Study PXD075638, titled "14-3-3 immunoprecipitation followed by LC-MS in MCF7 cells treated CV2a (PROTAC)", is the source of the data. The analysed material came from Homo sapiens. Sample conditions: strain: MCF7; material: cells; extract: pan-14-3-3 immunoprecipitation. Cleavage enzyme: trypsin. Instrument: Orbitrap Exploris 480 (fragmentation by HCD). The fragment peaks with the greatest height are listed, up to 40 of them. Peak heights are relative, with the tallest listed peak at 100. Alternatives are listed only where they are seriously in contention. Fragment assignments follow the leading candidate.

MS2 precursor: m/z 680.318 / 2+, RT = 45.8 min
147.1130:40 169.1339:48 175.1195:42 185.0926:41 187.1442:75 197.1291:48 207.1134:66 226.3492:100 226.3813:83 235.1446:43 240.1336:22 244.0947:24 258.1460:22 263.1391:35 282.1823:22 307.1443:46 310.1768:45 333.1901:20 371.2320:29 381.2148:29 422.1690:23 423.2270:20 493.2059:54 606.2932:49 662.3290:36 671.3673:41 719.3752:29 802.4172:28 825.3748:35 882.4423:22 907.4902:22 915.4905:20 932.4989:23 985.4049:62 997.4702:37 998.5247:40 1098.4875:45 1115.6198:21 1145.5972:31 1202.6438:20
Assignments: [(147.1130, "y1"), (307.1443, "y2"), (422.1690, "y3"), (493.2059, "y4"), (606.2932, "y5"), (719.3752, "y6"), (882.4423, "y7"), (997.4702, "y8"), (207.1134, "a2")]
Ranked matches:
#1 AYQDYILADC(cam)K: 99%
Mods: carbamidomethylation on C10 | Chemical formula: C60H90N14O20S | Monoisotopic mass: 1358.6177 Da | Intensity explained: 24% | Backbone bonds with an ion: 8 of 10 | Source protein: SHC SH2 domain-binding protein 1 (SHCBP1, Q8NEM2) | Location: 84-94 | Organism: Homo sapiens | Neutral mass: 1358.621 Da